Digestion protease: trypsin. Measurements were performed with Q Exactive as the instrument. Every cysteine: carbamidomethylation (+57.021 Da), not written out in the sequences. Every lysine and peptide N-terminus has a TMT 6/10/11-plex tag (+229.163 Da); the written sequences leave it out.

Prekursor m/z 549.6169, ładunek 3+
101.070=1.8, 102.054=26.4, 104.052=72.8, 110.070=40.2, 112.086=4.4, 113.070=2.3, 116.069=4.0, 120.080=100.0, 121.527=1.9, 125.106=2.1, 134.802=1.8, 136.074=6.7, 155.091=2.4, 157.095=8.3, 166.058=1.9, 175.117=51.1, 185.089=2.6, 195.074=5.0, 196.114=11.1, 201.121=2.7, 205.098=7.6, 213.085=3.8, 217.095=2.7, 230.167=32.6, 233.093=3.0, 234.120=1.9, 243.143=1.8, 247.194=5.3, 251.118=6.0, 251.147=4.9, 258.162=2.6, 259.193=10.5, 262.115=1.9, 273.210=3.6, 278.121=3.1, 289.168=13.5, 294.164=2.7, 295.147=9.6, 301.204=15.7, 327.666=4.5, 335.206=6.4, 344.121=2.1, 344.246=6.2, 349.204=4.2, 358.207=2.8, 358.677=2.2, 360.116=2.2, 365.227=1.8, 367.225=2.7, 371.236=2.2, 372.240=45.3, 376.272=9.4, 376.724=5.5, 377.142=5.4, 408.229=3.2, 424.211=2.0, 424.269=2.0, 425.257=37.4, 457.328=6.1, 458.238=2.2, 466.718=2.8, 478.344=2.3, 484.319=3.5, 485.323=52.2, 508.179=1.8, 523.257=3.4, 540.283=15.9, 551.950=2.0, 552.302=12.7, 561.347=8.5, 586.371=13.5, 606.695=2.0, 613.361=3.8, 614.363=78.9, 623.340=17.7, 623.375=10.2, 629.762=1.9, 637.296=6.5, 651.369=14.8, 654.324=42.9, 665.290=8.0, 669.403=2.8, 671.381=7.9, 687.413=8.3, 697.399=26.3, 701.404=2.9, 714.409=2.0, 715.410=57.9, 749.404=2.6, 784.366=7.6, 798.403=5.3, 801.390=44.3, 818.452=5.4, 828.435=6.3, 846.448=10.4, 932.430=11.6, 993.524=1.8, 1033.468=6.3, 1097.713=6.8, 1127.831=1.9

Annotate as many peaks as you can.
175.117 [y1]; 425.257 [y3]; 540.283 [y4]; 654.324 [y5]; 327.666 [y5 2+]; 801.390 [y6]; 932.430 [y7]; 466.718 [y7 2+]; 1033.468 [y8]; 301.204 [b1]; 372.240 [b2]; 485.323 [b3]; 614.363 [b4]; 715.410 [b5]; 846.448 [b6]; 993.524 [b7]; 294.164 [y2-H2O]; 295.147 [y2-NH3]; 408.229 [y3-NH3]; 523.257 [y4-NH3]; 637.296 [y5-NH3]; 784.366 [y6-NH3]; 697.399 [b5-H2O]; 828.435 [b6-H2O]; 273.210 [a1]; 344.246 [a2]; 457.328 [a3]; 586.371 [a4]; 687.413 [a5]; 818.452 [a6]; 205.098 [internal TM-CO]; 233.093 [internal TM]; 234.120 [internal FN-CO]; 251.147 [internal LH]; 262.115 [internal FN]; 377.142 [internal FND]; 508.179 [internal MFND]; 102.054 [Imm-E]; 104.052 [Imm-M]; 110.070 [Imm-H]; 112.086 [Imm-R-NH3]; 120.080 [Imm-F]; 230.167 [intact tag]

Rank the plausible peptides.
1. AALETMFNDLHR	0.99

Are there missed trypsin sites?
Zero missed sites.